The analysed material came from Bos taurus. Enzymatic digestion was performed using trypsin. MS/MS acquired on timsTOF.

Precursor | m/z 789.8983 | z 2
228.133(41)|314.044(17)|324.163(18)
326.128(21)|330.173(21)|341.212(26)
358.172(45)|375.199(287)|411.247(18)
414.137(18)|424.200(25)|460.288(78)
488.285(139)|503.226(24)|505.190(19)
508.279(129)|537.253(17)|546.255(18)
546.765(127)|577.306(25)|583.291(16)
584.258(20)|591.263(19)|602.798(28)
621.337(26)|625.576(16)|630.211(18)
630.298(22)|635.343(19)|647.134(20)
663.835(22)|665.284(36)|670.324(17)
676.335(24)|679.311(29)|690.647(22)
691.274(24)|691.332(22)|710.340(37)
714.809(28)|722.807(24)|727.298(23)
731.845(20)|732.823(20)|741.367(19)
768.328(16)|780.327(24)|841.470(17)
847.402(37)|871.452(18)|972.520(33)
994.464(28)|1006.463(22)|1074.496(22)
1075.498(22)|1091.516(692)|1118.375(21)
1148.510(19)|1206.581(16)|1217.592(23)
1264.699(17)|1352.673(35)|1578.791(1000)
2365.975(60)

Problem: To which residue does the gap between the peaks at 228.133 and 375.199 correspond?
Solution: The gap amounts to 147.066; the matching residue is phenylalanine (F) at residue mass 147.068.

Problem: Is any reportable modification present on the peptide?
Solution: No, none.

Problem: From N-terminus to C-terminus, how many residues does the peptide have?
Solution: 13 residues in total.

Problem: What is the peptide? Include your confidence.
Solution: VQFIPFHSDLGYR - almost certain

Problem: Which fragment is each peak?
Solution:
m/z 228.133: b2
m/z 358.172: b3-NH3
m/z 375.199: b3
m/z 424.200: y7^2+
m/z 460.288: a4
m/z 488.285: b4
m/z 508.279: y4
m/z 537.253: y9-H2O^2+
m/z 546.255: y9^2+
m/z 602.798: y10^2+
m/z 676.335: y11^2+
m/z 710.340: y6
m/z 731.845: y12-NH3^2+
m/z 847.402: y7
m/z 994.464: y8
m/z 1074.496: y9-NH3
m/z 1075.498: y9-NH3 M+1
m/z 1091.516: y9
m/z 1578.791: p

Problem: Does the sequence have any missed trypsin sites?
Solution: No, none.